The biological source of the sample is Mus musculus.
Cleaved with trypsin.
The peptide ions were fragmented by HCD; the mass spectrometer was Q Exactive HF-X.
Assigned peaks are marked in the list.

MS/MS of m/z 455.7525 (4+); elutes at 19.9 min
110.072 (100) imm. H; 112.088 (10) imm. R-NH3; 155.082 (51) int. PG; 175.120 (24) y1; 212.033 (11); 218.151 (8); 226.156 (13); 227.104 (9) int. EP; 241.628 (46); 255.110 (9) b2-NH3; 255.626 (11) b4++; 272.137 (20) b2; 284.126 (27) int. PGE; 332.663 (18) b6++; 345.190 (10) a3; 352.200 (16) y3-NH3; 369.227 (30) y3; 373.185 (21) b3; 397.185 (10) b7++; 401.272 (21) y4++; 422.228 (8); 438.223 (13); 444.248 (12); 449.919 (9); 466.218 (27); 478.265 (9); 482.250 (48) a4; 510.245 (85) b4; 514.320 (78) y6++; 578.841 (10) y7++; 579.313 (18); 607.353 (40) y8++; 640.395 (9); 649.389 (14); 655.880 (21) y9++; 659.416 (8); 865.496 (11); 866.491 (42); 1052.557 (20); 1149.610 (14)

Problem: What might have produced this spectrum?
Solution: RDTHPGEPEK[TMTpro]PPR
Est. probability: 0.99
Next best: -